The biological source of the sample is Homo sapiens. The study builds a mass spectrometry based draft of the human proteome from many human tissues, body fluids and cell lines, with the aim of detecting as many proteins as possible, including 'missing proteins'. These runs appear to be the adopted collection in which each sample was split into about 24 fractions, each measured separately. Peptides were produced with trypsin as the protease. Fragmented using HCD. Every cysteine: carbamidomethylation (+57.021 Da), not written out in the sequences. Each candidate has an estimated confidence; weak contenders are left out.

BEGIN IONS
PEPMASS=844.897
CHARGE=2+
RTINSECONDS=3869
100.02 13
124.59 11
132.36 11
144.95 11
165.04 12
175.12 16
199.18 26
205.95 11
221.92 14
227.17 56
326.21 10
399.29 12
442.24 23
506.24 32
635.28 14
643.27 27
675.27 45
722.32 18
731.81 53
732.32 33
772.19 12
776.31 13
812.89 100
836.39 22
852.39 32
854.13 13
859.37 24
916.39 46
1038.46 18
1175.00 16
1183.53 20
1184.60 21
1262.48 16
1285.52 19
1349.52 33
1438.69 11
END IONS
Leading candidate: LLISCWGHSEPSM[Oxidation]R (prob. 0.99)
Theoretical neutral mass: 1687.7810 Da
Share of listed intensity explained: 68%
Bond coverage: 9 of 13
Taxon: Homo sapiens
Stretches of unproven order: C5-W6, P11-M13
Fragment ions: y1 +R 175.12, y4 +PSM[Oxidation] 506.24, y5 +E 635.28, y6 +S 722.32, y7 +H 859.37, y8 +G 916.39, y10 +CW 1262.48, y11 +S 1349.52, y11^2 675.27, y12^2 +I 731.81, b2 +LL 227.17, y4-CH4SO 442.24, y8-CH4SO 852.39, y11-CH4SO^2 643.27, a2 199.18, p-CH4SO^2 812.89, p-NH3^2 836.39